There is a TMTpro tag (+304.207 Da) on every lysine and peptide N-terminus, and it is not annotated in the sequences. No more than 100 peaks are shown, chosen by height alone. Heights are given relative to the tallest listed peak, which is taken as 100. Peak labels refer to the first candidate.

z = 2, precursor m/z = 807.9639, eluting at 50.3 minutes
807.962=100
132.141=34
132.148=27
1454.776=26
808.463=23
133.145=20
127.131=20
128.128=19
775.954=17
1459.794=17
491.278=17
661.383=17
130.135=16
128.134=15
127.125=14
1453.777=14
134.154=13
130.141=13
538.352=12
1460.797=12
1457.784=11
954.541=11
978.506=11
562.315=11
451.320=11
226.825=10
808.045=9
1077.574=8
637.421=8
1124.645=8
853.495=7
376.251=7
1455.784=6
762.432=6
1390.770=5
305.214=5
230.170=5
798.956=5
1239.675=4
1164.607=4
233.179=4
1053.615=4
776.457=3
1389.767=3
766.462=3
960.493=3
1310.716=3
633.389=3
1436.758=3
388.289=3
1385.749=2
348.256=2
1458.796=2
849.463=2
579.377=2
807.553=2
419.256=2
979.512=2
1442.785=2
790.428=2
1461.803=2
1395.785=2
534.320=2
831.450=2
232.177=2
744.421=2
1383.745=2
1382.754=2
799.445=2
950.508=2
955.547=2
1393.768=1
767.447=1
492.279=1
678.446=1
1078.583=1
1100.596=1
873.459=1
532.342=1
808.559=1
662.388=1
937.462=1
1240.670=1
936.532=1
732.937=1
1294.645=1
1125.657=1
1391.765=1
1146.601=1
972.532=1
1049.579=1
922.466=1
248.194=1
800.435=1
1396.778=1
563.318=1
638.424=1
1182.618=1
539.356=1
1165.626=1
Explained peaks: y1 +K (451.320); y2 +S (538.352); y3 +V (637.421); y4 +E (766.462); y5 +S (853.495); y6 +T (954.541); y7 +V (1053.615); y8 +A (1124.645); y9 +D (1239.675); b1 +A (376.251); b2 +D (491.278); b3 +A (562.315); b4 +V (661.383); b5 +T (762.432); b6 +S (849.463); b7 +E (978.506); b8 +V (1077.574); b9 +S (1164.607); y6-H2O (936.532); b5-H2O (744.421); b6-H2O (831.450); b7-H2O (960.493); b9-H2O (1146.601); a1 (348.256); a3 (534.320); a4 (633.389); a7 (950.508); a8 (1049.579); precursor-H2O++ (798.956); precursor-NH3++ (799.445); precursor++ (807.962); tag ion (305.214); tag reporter (127.125); tag reporter (127.131); tag reporter (128.128); tag reporter (128.134); tag reporter (130.135); tag reporter (130.141); tag reporter (132.141); tag reporter (132.148); tag reporter (133.145); tag reporter (134.154); b2 isotope (492.279); y2 isotope (539.356); b3 isotope (563.318); y3 isotope (638.424); b4 isotope (662.388); precursor++ isotope (808.463); y6 isotope (955.547); b7 isotope (979.512); b8 isotope (1078.583); y8 isotope (1125.657); y9 isotope (1240.670)
Assignment: ADAVTSEVSK
Confidence: 99%
PTMs: only the fixed ones
Chemical formula: C57[13C]14H121N13[15N]4O24
Error: +0.7 ppm
Cleavages seen: 9 of 9
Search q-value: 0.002
Source protein: Putative phosphoenolpyruvate carboxylase (Bd1052, Q6MP17)
Species: Bdellovibrio bacteriovorus
Observed mass: 1613.913 Da
Termini: one end was not made by the enzyme

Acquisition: enzyme=trypsin. These spectra were measured on Orbitrap Fusion Lumos.